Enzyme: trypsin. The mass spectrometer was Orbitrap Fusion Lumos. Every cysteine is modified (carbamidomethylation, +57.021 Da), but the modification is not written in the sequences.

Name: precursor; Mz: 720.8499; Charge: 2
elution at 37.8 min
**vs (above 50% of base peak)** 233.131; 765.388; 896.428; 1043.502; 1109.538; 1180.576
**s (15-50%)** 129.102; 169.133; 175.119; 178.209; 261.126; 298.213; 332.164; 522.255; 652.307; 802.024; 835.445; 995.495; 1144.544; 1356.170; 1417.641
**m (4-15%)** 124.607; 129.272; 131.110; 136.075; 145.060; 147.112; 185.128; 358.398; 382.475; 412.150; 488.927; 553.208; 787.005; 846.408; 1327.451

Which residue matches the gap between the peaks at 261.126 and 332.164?
The match is alanine (A): gap 71.038, residue mass 71.037.

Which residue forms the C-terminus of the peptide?
It is arginine (R).

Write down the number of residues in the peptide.
A total of 12 residues.

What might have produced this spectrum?
M[Oxidation]IANVMLAYENR
Reliability: near certain
Runners-up: -

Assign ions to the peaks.
136.075 is immonium Y; 175.119 is y1+; 185.128 is int(IA); 233.131 is a2+; 261.126 is b2+; 332.164 is b3+; 652.307 is y5+; 765.388 is y6+; 896.428 is y7+; 995.495 is y8+; 1109.538 is y9+; 1180.576 is y10+

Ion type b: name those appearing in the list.
b2 and b3.

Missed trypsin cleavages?
The peptide contains none.

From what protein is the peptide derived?
PgPepO oligopeptidase peptidase family M13 (Fjoh_0959, A5FLC8), residues 397 to 408.